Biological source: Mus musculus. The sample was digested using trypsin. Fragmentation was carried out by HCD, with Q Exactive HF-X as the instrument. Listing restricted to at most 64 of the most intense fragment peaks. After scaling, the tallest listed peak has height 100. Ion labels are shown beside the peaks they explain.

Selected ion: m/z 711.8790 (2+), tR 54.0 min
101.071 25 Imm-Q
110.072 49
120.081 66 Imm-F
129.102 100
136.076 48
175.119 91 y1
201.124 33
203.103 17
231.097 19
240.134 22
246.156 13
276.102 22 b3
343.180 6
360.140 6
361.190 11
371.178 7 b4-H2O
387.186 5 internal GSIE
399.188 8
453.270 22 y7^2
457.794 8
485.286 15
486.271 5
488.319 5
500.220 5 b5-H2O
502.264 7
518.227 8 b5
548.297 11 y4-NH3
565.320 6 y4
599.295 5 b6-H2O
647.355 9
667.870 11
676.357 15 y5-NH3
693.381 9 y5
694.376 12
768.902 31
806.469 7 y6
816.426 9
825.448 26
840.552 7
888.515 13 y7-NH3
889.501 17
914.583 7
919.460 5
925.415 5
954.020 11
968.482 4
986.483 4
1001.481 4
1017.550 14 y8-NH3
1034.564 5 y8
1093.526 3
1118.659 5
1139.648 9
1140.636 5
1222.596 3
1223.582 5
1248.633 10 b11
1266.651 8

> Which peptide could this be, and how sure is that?
MGSIEVLQSFRR
Reliability: 99%

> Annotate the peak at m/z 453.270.
The annotation at m/z 453.270 is y7^2, which stands for the last 7 residues (VLQSFRR), charge 2+.

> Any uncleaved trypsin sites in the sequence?
1; cleavage was missed after R11.

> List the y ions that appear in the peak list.
y1, y4, y5, y6, y7 and y8.

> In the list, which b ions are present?
b3, b5 and b11.